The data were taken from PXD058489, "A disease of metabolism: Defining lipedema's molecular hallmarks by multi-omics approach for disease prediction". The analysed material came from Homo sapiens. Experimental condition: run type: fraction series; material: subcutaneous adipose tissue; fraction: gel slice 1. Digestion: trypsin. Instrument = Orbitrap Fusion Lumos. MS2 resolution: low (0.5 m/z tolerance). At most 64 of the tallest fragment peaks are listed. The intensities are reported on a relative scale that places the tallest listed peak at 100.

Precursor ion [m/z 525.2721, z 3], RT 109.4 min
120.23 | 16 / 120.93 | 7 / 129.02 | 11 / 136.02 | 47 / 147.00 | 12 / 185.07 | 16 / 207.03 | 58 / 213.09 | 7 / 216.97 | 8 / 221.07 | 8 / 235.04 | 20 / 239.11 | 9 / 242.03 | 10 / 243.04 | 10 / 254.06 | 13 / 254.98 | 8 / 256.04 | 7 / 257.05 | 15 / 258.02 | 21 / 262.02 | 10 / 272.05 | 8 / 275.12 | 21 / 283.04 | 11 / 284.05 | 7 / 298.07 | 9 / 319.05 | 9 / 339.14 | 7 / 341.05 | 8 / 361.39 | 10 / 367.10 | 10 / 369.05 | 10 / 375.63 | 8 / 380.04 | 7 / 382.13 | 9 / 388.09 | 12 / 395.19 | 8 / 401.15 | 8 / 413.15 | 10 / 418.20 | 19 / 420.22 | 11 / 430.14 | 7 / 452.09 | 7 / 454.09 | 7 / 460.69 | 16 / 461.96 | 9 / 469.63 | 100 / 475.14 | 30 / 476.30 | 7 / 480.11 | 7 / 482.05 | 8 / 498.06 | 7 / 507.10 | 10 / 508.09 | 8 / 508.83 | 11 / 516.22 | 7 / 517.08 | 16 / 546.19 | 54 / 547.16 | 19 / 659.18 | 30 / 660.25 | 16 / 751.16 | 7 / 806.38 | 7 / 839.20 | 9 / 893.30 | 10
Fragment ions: 129.02 -> y1-H2O | 136.02 -> Y immonium | 147.00 -> y1 | 207.03 -> a2 | 216.97 -> b2-H2O | 235.04 -> b2 | 257.05 -> y2-H2O | 258.02 -> y2-NH3 | 275.12 -> y2 | 375.63 -> b7-H2O++ | 382.13 -> b3 | 388.09 -> y3 | 475.14 -> y4 | 476.30 -> y4 isotope | 546.19 -> y5 | 547.16 -> y5 isotope | 659.18 -> y6 | 660.25 -> y6 isotope | 751.16 -> b7-NH3 | 806.38 -> y7 | 893.30 -> y8
Suggested sequence: AYFNGQSFIASIQK
Confidence in the match: 99%
Not ruled out: none
Modified residues: none | Elemental formula: C73H108N18O21 | Theoretical neutral mass: 1572.7936 Da | Explained intensity: 46% | Bonds covered: 10 of 13 | Protein: Laminin subunit alpha-4 (LAMA4, Q16363) | Location: 1237-1250 | Protein's organism: Homo sapiens | Neutral mass: 1572.794 Da | Order not shown by the fragments: A1-Y2, N4-Q6